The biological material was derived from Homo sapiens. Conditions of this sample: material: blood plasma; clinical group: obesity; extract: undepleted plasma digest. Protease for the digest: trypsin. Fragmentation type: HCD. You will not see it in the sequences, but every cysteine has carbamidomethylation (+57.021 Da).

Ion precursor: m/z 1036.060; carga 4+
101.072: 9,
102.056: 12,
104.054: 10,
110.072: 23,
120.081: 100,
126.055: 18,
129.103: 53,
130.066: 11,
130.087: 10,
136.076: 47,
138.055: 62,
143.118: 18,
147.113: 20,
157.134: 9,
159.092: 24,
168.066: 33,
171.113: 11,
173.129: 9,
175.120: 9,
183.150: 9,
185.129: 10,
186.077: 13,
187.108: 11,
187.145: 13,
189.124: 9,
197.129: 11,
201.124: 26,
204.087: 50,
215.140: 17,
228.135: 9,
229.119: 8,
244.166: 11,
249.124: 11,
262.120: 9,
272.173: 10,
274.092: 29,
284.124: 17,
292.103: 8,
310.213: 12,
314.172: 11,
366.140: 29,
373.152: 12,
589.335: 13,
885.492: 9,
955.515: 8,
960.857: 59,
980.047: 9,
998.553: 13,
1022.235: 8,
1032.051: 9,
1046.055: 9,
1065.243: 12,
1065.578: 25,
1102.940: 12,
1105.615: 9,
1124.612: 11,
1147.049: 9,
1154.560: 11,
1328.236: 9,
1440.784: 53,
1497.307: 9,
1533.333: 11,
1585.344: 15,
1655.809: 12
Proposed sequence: LTLNFNMLEALPEGLFQHLAALESLHLQGNQLQALPR at M+1
Chance of being right: 75%
Alternative assignments: LTLNFN(deam)MLEALPEGLFQHLAALESLHLQGNQLQALPR - 10%
Deamidation and a 13C precursor both add about 1 Da.
Protein: Carboxypeptidase N subunit 2 (CPN2, P22792)
Residues: 126-162
Fragment matches under the best match:
* 175.120 = y1 +R
* 272.173 = y2 +P
* 1124.612 = y10
* 980.047 = y18^2
* 885.492 = y24^3
* 1440.784 = y26^2 +PE
* 960.857 = y26^3
* 998.553 = y27^3 +L
* 1022.235 = y28^3 +A
* 1065.243 = y29^3 +E
* 1102.940 = y30^3 +L
* 215.140 = b2 +LT
* 589.335 = b5 +LNF
* 197.129 = b2-H2O
* 310.213 = b3-H2O
* 187.145 = a2
* 284.124 = internal-PEG
* 314.172 = internal-LEA
* 101.072 = imm Q
* 102.056 = imm E
* 104.054 = imm M
* 110.072 = imm H
* 120.081 = imm F
* 1065.578 = y29^3 isotope